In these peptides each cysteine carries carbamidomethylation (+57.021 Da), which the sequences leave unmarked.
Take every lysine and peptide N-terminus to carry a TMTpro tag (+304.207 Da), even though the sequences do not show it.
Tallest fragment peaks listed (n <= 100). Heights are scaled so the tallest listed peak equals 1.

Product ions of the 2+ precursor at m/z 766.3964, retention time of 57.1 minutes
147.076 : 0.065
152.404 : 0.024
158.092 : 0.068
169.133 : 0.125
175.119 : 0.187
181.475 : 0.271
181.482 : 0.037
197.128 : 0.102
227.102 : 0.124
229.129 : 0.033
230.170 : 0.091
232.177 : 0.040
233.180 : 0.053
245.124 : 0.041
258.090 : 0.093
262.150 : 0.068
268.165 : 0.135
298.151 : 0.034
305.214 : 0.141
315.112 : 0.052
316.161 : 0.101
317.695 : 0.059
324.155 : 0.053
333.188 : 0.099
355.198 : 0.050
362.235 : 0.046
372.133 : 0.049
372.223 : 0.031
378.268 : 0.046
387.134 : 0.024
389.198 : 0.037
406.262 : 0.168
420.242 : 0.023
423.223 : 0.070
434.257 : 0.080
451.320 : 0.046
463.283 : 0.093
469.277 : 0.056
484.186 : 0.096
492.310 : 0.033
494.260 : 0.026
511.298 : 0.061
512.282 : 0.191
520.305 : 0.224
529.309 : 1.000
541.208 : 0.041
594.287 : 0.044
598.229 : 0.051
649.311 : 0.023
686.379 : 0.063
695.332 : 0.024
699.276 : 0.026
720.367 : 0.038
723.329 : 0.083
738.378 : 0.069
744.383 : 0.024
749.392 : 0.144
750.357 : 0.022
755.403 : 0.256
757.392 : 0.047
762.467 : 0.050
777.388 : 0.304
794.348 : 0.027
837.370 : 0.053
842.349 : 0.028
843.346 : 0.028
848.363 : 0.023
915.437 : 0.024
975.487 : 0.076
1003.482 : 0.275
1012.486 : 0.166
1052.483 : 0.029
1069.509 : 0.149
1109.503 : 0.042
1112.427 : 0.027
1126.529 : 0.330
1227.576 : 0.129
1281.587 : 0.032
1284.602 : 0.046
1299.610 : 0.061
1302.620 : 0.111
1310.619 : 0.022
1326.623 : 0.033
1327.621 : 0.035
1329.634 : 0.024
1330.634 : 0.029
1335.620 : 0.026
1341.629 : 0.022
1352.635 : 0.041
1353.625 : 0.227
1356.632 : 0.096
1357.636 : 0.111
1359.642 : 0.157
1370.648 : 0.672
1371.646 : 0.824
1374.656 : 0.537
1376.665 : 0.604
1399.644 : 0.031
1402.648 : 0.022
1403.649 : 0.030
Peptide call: TGGPCPEPVASR
Reliability: 99%
PTMs: only the fixed ones; Monoisotopic mass: 1530.7785 Da; Cleavages seen: 9 of 11; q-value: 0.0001; Protein match: Transforming acidic coiled-coil-containing protein 1 (Tacc1, Q6Y685); Protein positions: 216-227; Precursor neutral mass: 1530.778 Da
Annotated peaks:
158.092  y1-NH3
175.119  y1
245.124  y2-NH3
262.150  y2
268.165  internal PVA
305.214  cleaved tag
315.112  internal GPC
316.161  y3-NH3
324.155  internal PEP
333.188  y3
355.198  internal PVAS
372.133  internal GGPC
378.268  a1
387.134  internal CPE
406.262  b1
423.223  internal PEPV
463.283  b2
484.186  internal PCPE
492.310  a3
494.260  internal PEPVA
511.298  y5-H2O
512.282  y5-NH3
520.305  b3
529.309  y5
738.378  y7-NH3
749.392  a5
755.403  y7
757.392  prec-H2O^2+
777.388  b5
915.437  y8
975.487  a7
1003.482  b7
1012.486  y9
1052.483  y10-NH3
1069.509  y10
1109.503  y11-NH3
1126.529  y11

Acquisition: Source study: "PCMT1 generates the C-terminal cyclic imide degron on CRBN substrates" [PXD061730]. Organisms in this study: Homo sapiens and Mus musculus. Sample details: run type: fraction series; material: hippocampus; tmt channels: wild type and Crbn knockout mice (4 each); fraction: 14. Digestion of the proteins employed trypsin. Peptides were fragmented with HCD and the spectra were recorded on Orbitrap Eclipse.